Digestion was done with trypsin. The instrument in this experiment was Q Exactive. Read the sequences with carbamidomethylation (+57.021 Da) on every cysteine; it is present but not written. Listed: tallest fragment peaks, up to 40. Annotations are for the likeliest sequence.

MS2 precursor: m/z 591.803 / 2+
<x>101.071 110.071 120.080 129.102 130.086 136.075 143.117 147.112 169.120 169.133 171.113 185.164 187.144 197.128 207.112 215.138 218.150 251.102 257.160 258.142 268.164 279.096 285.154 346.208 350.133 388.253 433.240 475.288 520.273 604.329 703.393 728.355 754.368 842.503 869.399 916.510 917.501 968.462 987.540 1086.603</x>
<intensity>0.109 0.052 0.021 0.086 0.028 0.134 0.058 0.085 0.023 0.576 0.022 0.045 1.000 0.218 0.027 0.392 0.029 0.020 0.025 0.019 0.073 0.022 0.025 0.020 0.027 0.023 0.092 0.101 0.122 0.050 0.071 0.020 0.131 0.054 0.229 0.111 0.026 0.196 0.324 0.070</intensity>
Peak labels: 147.112 -> y1; 218.150 -> y2; 346.208 -> y3; 433.240 -> y4; 520.273 -> y5; 754.368 -> y7; 869.399 -> y8; 968.462 -> y9; 215.138 -> b2; 129.102 -> y1-H2O; 130.086 -> y1-NH3; 197.128 -> b2-H2O; 187.144 -> a2; 251.102 -> internal DY-CO; 279.096 -> internal DY; 350.133 -> internal DYA; 101.071 -> imm(Q); 136.075 -> imm(Y)
Best hit: TLVDYASSQAK, very strong, 99%
PTMs: none | Chemical formula: C51H83N13O19 | Share of listed intensity explained: 62% | Bonds covered: 8 of 10 | Neutral mass: 1181.591 Da